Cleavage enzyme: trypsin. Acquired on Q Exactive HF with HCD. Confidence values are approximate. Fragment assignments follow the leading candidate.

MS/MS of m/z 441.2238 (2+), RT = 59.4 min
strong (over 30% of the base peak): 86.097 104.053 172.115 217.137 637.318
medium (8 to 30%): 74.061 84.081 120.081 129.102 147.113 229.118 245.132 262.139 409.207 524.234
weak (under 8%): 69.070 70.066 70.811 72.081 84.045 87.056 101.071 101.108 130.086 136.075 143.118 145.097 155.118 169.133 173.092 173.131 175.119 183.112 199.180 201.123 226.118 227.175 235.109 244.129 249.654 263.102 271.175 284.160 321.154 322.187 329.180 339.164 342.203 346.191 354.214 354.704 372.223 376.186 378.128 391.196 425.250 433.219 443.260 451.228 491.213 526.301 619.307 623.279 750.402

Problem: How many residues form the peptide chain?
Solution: It contains 7 residues.

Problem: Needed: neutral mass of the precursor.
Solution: First m/z − 1.00728, then × 2: 880.433 Da.

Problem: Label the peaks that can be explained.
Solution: 147.113 y1 +K, 262.139 y2 +D, 409.207 y3 +F, 524.234 y4 +D, 637.318 y5 +I, 750.402 y6 +I, 245.132 b2 +MI, 129.102 y1-H2O, 130.086 y1-NH3, 244.129 y2-H2O, 391.196 y3-H2O, 619.307 y5-H2O, 217.137 a2, 199.180 int. II-CO, 201.123 int. ID-CO, 227.175 int. II, 229.118 int. ID, 235.109 int. DF-CO, 263.102 int. DF, 342.203 int. IID, 376.186 int. IDF, 378.128 int. DFD, 491.213 int. IDFD, 84.081 K-NH3 immonium, 86.097 L/I immonium, 101.108 K immonium, 104.053 M immonium, 120.081 F immonium

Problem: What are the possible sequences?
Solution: {"MIIDFDK": "very high"}

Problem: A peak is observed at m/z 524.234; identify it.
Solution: For m/z 524.234, the assignment is y4: the last 4 residues (DFDK), charge 1+.

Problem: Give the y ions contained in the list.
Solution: y1, y2, y3, y4, y5 and y6.

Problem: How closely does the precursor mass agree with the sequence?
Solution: The m/z should be 441.2255 in theory, so the error is -3.8 ppm.

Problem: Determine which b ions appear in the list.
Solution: b2.